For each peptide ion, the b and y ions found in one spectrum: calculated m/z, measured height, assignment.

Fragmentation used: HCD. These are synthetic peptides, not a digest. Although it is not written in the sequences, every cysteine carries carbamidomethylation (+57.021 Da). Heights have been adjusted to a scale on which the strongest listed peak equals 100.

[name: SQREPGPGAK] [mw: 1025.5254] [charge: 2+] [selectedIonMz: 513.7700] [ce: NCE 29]
147.113 [81] <y1>
216.098 [23] <b2>
372.224 [23] <y4>
376.688 [24] <b7 2+>
405.199 [29] <b8 2+>
440.717 [58] <b9 2+>
501.242 [80] <b4>
526.298 [100] <y6>
655.316 [85] <b6>
809.390 [35] <b8>
880.427 [94] <b9>

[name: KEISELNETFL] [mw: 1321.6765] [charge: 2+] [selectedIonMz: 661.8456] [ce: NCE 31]
132.102 [35] <y1>
258.145 [8] <b2>
279.170 [100] <y2>
371.229 [43] <b3>
458.261 [9] <b4>
472.240 [16] <b8 2+>
587.304 [47] <b5>
700.388 [65] <b6>
814.430 [36] <b7>
943.473 [61] <b8>
1044.521 [90] <b9>
1191.589 [13] <b10>

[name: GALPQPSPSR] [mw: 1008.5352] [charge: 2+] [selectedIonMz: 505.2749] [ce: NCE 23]
129.066 [1] <b2>
175.119 [1] <y1>
242.150 [7] <b3>
262.151 [1] <y2>
336.177 [1] <y6 2+>
339.203 [1] <b4>
359.204 [1] <y3>
384.704 [100] <y7 2+>
441.246 [11] <y8 2+>
446.236 [1] <y4>
467.261 [3] <b5>
543.289 [23] <y5>
564.314 [1] <b6>
651.346 [1] <b7>
671.347 [2] <y6>
768.400 [26] <y7>
881.484 [1] <y8>